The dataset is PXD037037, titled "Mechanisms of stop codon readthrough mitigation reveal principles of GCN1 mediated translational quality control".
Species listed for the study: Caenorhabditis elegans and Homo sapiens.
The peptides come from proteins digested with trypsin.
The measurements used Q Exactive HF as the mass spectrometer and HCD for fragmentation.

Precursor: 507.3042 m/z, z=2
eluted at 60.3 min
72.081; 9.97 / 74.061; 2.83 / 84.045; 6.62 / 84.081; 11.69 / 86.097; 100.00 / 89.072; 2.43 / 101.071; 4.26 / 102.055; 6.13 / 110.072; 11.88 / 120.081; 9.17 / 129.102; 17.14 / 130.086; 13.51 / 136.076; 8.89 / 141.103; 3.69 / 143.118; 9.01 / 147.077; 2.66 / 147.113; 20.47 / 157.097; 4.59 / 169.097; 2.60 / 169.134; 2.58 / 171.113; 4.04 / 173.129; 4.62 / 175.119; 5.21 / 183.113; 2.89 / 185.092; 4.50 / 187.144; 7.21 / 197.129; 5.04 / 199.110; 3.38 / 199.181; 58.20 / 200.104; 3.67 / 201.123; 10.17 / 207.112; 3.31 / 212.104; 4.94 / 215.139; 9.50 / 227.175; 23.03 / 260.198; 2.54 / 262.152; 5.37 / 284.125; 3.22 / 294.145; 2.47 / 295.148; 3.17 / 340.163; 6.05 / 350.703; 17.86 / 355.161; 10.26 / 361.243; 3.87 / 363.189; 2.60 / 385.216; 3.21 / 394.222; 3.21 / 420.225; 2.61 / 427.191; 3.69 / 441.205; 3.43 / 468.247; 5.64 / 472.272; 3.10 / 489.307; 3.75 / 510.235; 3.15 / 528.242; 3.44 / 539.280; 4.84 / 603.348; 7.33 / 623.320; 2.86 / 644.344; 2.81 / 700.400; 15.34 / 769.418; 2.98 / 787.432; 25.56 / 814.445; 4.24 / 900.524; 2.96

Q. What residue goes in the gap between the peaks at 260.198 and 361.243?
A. The residue matching the gap of 101.045 is threonine (T), residue mass 101.048.

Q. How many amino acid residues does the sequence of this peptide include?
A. Peptide length = 9 residues.

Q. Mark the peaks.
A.
immonium T	74.061
immonium Q-17	84.045
immonium K-17	84.081
immonium L/I	86.097
immonium Q	101.071
y1-18	129.102
y1-17	130.086
y1	147.113
int(SP-28)	157.097
int(LS-28)	173.129
int(LS-18)	183.113
int(SP)	185.092
int(TL-28)	187.144
int(TL-18)	197.129
a2	199.181
int(LS)	201.123
int(PN)	212.104
int(TL)	215.139
b2	227.175
y2	260.198
int(PNQ)	340.163
y6^2	350.703
y3	361.243
y7-18^2	385.216
y7^2	394.222
int(SPNQ)	427.191
y4-17	472.272
y4	489.307
y5	603.348
y6	700.400
y7-18	769.418
y7	787.432
y8	900.524

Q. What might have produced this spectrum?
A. LLSPNQTLK (99%)